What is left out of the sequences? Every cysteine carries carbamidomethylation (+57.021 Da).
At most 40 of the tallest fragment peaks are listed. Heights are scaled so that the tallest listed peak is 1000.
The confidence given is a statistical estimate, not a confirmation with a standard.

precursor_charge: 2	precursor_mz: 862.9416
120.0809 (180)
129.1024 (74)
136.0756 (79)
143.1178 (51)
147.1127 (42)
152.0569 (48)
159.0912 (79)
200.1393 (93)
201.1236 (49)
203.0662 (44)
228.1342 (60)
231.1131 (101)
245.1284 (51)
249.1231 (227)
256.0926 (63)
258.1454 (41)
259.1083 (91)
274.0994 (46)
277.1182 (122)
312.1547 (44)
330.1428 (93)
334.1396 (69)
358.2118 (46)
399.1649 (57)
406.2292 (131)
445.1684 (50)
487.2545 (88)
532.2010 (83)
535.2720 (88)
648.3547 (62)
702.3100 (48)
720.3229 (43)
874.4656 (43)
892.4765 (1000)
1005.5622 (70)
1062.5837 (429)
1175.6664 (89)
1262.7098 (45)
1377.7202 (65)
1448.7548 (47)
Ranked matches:
- EFADSLGIPFLETSAK 99%
Modified residues: none
Chemical formula: C79H121N17O26
Monoisotopic mass: 1723.8669 Da
Bond coverage: 11 of 15
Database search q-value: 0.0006
Taxon: Mus musculus
Neutral mass: 1723.869 Da
Residues whose order the peaks leave open: E1-F2, P9-F10, T13-A15
Fragment assignments:
147.1127 → y1
406.2292 → y4
535.2720 → y5
648.3547 → y6
892.4765 → y8
1005.5622 → y9
1062.5837 → y10
1175.6664 → y11
1262.7098 → y12
1377.7202 → y13
1448.7548 → y14
277.1182 → b2
720.3229 → b7
129.1024 → y1-H2O
200.1393 → y2-H2O
201.1236 → y2-NH3
874.4656 → y8-H2O
259.1083 → b2-H2O
330.1428 → b3-H2O
445.1684 → b4-H2O
532.2010 → b5-H2O
702.3100 → b7-H2O
249.1231 → a2
203.0662 → DS internal
245.1284 → PF internal
258.1454 → SLG internal
334.1396 → FAD internal
358.2118 → IPF internal
487.2545 → PFLE internal
120.0809 → imm F

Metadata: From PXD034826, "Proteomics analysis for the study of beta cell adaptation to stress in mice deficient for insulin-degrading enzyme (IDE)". Sample: Mus musculus. Sample conditions: strain: NOD; material: pancreatic islets. Protease used: trypsin. Acquisition was done on timsTOF. Fragments with a clear isotope pattern were recalculated as singly charged ions.